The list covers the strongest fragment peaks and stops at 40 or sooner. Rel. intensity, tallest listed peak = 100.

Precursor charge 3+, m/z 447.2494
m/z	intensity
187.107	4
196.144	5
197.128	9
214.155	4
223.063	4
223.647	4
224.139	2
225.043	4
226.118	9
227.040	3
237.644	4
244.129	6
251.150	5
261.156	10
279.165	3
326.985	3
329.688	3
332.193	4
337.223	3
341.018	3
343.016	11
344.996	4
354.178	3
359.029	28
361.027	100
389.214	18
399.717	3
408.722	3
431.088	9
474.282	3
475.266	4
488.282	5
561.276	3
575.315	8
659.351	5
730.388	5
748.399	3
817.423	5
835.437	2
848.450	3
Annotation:
389.214  y4
261.156  y2
575.315  y6
244.129  y2-17
488.282  y5
237.644  b4-18^2+
475.266  b4-17
214.155  a2
332.193  y3
337.223  b3-18
848.450  y9
748.399  b7-17
474.282  b4-18
224.139  b2-18
835.437  b8-17
Peptide matches:
1) QILHTTASVGANK | confident
Modified residues: none | Chemical formula: C57H98N18O19 | Monoisotopic mass: 1338.7256 Da | Mass error: +0.6 ppm | Intensity explained: 26% | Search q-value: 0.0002 | Neutral mass: 1338.726 Da | Order not shown by the fragments: Q1-H4, T5-A7, N12-K13

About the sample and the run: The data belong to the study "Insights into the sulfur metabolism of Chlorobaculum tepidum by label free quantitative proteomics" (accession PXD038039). The sample originates from Chlorobaculum tepidum TLS. Conditions of this sample: material: extracellular sulfur globules; time: 40 hours post incubation. The proteins underwent trypsin digestion. Fragmentation | HCD.